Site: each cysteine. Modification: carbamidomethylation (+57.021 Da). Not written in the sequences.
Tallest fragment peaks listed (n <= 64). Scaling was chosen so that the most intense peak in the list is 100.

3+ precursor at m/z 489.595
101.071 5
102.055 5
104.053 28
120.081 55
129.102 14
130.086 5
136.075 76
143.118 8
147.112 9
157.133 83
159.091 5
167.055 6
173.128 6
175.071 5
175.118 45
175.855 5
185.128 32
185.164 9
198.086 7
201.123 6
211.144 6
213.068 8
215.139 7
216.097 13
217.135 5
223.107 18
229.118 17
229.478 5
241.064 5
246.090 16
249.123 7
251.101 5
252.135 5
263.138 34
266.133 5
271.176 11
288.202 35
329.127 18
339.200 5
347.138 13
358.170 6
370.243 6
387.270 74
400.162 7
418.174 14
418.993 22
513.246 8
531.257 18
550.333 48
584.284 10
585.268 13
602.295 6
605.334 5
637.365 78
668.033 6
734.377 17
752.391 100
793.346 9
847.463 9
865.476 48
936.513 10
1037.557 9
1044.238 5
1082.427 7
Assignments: 104.053 is imm M; 136.075 is imm Y; 157.133 is a2; 175.118 is y1; 185.128 is b2; 198.086 is NT-H2O internal; 201.123 is LD-CO internal; 216.097 is NT internal; 223.107 is SY-CO internal; 229.118 is LD internal; 246.090 is MN internal; 251.101 is SY internal; 263.138 is YV internal; 271.176 is y2-NH3; 288.202 is y2; 329.127 is MNT-H2O internal; 347.138 is MNT internal; 370.243 is y3-NH3; 387.270 is y3; 418.174 is MNTA internal; 513.246 is b5-H2O; 531.257 is b5; 550.333 is y4; 584.284 is b6-H2O; 585.268 is b6-NH3; 602.295 is b6; 637.365 is y5; 734.377 is y6-H2O; 752.391 is y6; 847.463 is y7-H2O; 865.476 is y7; 936.513 is y8; 1037.557 is y9
First choice: AIMNTALDSYVIR (0.99)
Modifications: none
Calculated mass: 1465.7599 Da
Cleavages seen: 10 of 12
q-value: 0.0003
Protein match: Propionyl-CoA carboxylase alpha chain, mitochondrial (LOC116286391, A0A6P8GWY6)
Location: 448-460

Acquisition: The biological material was derived from Actinia fragacea. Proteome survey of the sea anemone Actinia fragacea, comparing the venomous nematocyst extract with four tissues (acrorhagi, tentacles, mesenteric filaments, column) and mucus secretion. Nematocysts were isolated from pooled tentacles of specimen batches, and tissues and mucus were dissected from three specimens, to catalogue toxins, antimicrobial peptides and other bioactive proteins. Recorded for this sample: material: nematocysts; extract: SDT buffer protein extract, trypsin digest. The digest was prepared with trypsin. Instrument: Q Exactive HF.